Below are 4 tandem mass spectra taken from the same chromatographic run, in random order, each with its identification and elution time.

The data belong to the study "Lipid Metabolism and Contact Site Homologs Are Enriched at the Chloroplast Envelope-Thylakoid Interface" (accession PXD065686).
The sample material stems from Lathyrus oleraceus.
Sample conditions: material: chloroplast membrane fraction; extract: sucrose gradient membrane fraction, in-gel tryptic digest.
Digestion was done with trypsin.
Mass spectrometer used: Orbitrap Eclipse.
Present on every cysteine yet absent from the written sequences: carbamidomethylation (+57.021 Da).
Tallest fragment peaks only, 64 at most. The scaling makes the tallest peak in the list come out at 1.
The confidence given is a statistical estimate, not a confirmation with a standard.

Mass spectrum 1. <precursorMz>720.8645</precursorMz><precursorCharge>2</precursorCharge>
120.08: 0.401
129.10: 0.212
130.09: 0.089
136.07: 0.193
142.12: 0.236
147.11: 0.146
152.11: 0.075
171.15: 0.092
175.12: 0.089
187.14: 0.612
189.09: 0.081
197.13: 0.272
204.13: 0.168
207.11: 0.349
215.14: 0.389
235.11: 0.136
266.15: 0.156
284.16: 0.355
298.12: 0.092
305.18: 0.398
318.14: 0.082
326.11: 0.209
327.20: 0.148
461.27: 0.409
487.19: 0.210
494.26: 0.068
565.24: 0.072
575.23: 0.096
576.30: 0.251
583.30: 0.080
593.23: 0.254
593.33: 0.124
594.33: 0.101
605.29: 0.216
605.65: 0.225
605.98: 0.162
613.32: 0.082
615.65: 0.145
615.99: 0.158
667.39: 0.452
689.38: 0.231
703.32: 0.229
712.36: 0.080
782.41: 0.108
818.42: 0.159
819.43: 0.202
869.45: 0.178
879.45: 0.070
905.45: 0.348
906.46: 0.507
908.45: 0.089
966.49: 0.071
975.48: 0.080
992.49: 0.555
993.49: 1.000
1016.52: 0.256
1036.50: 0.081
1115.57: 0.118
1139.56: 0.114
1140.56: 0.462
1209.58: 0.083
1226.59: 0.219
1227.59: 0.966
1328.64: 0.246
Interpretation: ITSFSSEIN[+0.9840]GVTGK 99%
Peak labels: 120.08 = F immonium; 129.10 = y1-H2O; 130.09 = y1-NH3; 147.11 = y1; 187.14 = a2; 197.13 = b2-H2O; 204.13 = y2; 215.14 = b2; 284.16 = b3-H2O; 305.18 = y3; 461.27 = y5; 576.30 = y6; 605.29 = b6-H2O; 689.38 = y7; 818.42 = y8; 905.45 = y9; 992.49 = y10; 1139.56 = y11; 1226.59 = y12
Eluted at 64.6 min

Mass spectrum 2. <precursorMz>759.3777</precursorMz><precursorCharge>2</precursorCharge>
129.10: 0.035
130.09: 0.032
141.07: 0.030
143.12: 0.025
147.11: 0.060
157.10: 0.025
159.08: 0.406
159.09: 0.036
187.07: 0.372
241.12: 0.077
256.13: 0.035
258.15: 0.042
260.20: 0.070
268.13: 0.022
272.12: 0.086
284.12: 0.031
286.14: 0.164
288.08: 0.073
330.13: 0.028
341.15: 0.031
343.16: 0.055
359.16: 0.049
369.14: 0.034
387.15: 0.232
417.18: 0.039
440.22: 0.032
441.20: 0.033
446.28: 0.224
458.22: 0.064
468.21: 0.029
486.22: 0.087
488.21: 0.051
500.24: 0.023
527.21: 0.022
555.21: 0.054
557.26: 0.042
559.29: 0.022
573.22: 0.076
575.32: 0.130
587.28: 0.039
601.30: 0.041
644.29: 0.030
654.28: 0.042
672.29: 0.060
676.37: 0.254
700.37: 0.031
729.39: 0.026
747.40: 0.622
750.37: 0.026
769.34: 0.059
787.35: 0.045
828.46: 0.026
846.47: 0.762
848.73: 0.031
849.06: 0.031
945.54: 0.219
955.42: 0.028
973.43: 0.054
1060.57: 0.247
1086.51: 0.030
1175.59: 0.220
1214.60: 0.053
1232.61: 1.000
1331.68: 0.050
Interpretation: DAVGN[+0.9840]DVVATEWLK 99%
Peak labels: 129.10 = y1-H2O; 130.09 = y1-NH3; 147.11 = y1; 157.10 = internal-VG; 159.08 = a2; 159.09 = W immonium; 187.07 = b2; 258.15 = a3; 260.20 = y2; 268.13 = b3-H2O; 272.12 = internal-VGN[+0.9840]; 286.14 = b3; 288.08 = internal-GN[+0.9840]D; 330.13 = internal-N[+0.9840]DV; 343.16 = b4; 387.15 = internal-VGN[+0.9840]D; 417.18 = internal-TEW; 446.28 = y3; 488.21 = internal-ATEW; 555.21 = b6-H2O; 573.22 = b6; 575.32 = y4; 644.29 = a7; 654.28 = b7-H2O; 672.29 = b7; 676.37 = y5; 729.39 = y6-H2O; 747.40 = y6; 750.37 = prec-H2O++; 828.46 = y7-H2O; 846.47 = y7; 945.54 = y8; 1060.57 = y9; 1175.59 = y10; 1214.60 = y11-H2O; 1232.61 = y11; 1331.68 = y12
Eluted at 85.3 min

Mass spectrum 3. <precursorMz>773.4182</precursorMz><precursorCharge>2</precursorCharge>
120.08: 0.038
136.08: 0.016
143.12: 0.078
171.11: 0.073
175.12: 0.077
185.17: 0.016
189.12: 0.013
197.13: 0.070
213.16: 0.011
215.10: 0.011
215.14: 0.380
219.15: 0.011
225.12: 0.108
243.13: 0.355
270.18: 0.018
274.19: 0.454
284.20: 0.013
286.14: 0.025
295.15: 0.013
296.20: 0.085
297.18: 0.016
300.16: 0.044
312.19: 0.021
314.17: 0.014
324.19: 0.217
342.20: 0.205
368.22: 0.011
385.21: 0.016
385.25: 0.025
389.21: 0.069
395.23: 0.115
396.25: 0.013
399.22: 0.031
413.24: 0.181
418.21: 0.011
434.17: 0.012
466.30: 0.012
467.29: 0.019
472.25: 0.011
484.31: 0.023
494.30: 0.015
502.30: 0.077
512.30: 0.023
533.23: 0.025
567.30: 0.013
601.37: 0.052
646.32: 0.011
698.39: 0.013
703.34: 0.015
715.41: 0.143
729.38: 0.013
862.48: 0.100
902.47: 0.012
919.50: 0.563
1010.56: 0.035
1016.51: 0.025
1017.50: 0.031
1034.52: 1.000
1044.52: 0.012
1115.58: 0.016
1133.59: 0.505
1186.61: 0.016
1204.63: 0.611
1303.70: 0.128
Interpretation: ELVAVN[+0.9840]GFNVLDVR 99%
Peak labels: 120.08 = F immonium; 143.12 = internal-VA-CO; 171.11 = internal-VA; 175.12 = y1; 185.17 = internal-LV-CO; 213.16 = internal-LV; 215.10 = internal-VN[+0.9840]; 215.14 = a2; 225.12 = b2-H2O; 243.13 = b2; 270.18 = internal-VAV; 274.19 = y2; 284.20 = internal-LVA; 286.14 = internal-AVN[+0.9840]; 324.19 = b3-H2O; 342.20 = b3; 385.21 = internal-VAVN[+0.9840]; 389.21 = y3; 395.23 = b4-H2O; 413.24 = b4; 418.21 = internal-GFNV; 434.17 = internal-N[+0.9840]GFN; 484.31 = a5; 494.30 = b5-H2O; 502.30 = y4; 512.30 = b5; 567.30 = y10++; 601.37 = y5; 698.39 = y6-NH3; 715.41 = y6; 862.48 = y7; 902.47 = y8-NH3; 919.50 = y8; 1016.51 = y9-H2O; 1017.50 = y9-NH3; 1034.52 = y9; 1115.58 = y10-H2O; 1133.59 = y10; 1186.61 = y11-H2O; 1204.63 = y11; 1303.70 = y12
Eluted at 95.9 min

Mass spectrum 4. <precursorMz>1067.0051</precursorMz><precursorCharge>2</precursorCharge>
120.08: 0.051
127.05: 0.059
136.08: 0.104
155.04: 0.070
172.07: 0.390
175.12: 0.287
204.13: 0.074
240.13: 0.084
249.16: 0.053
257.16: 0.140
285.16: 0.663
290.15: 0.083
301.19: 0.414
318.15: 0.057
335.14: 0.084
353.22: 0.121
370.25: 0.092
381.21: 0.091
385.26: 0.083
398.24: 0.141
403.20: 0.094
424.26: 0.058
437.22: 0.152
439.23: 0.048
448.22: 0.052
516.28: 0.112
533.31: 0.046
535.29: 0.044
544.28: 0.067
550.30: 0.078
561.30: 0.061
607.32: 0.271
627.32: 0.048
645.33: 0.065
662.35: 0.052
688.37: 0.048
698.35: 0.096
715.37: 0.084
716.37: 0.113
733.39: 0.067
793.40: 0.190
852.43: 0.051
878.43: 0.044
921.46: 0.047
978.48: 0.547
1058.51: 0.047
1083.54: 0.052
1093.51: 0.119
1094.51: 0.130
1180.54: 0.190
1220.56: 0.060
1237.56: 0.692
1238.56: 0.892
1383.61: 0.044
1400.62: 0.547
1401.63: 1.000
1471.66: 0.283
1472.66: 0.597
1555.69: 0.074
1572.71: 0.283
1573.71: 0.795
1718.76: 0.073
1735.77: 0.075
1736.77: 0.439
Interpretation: GNLLYTAYGSN[+0.9840]GQWGLFDR 99%
Peak labels: 120.08 = F immonium; 136.08 = Y immonium; 155.04 = b2-NH3; 172.07 = b2; 175.12 = y1; 257.16 = a3; 285.16 = b3; 290.15 = y2; 370.25 = a4; 381.21 = b4-NH3; 398.24 = b4; 437.22 = y3; 533.31 = a5; 544.28 = b5-NH3; 550.30 = y4; 561.30 = b5; 607.32 = y5; 662.35 = b6; 715.37 = b7-H2O; 716.37 = b7-NH3; 733.39 = b7; 793.40 = y6; 921.46 = y7; 978.48 = y8; 1093.51 = y9; 1094.51 = y9 isotope; 1180.54 = y10; 1237.56 = y11; 1238.56 = y11 isotope; 1383.61 = y12-NH3; 1400.62 = y12; 1471.66 = y13; 1555.69 = y14-NH3; 1572.71 = y14; 1718.76 = y15-NH3; 1735.77 = y15
Eluted at 98.0 min